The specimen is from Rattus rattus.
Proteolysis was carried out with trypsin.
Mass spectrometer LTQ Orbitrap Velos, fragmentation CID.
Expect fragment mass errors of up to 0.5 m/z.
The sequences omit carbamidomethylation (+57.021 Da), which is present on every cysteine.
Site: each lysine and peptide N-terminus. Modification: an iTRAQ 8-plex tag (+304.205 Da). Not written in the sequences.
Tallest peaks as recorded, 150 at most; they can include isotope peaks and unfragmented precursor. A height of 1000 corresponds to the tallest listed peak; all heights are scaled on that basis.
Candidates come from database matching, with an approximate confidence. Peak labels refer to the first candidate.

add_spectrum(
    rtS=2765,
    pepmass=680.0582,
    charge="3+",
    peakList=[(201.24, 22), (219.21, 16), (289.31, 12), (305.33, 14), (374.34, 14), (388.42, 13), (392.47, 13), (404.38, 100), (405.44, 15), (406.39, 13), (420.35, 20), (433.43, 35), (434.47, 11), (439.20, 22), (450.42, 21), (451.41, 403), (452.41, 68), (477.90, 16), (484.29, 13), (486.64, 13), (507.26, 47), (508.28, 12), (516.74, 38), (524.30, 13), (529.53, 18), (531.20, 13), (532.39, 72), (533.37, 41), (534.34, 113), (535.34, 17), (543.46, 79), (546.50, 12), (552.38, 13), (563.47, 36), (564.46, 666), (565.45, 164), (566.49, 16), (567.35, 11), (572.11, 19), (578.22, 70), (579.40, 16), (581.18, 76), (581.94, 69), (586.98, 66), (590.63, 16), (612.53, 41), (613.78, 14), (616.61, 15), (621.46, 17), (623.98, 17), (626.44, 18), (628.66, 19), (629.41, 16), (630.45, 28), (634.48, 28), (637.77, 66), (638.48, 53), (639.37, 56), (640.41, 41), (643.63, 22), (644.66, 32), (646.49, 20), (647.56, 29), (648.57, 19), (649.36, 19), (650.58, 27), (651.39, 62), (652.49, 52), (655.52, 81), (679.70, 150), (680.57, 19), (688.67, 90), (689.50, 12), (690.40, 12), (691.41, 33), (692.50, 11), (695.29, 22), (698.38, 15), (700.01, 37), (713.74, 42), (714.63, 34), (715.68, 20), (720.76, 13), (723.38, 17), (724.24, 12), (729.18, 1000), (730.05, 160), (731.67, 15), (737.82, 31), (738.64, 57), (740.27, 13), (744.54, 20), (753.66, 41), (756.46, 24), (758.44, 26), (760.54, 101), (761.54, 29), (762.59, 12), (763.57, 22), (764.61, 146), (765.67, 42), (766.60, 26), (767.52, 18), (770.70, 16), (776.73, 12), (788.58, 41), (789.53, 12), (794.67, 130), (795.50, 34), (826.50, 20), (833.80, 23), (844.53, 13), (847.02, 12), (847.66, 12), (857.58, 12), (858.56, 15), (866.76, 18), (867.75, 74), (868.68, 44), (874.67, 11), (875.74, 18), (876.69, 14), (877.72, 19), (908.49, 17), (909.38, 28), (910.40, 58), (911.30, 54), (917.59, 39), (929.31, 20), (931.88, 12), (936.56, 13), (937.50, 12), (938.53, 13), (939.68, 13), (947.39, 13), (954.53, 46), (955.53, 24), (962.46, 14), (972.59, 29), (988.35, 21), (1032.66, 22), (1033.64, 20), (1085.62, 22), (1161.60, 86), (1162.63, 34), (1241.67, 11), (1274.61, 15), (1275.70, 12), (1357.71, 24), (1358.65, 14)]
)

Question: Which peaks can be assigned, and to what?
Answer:
451.41  y1 +K
564.46  y2 +L
764.61  y4 +TV
404.38  b1 +V
532.39  b2 +Q
788.58  b4 +QQ
917.59  b5 +E
1032.66  b6 +D
1161.60  b7 +E
688.67  b9^2 +IT
794.67  b11^2 +VL
646.49  y3-NH3
1357.71  b9-H2O
729.18  b10-H2O^2
760.54  a4
405.44  b1 iso1
452.41  y1 iso1
565.45  y2 iso1
765.67  y4 iso1
789.53  b4 iso1
1162.63  b7 iso1
1358.65  b9-H2O iso1

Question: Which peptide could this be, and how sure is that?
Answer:
* VQQQEDEITVLK (prob. 0.99)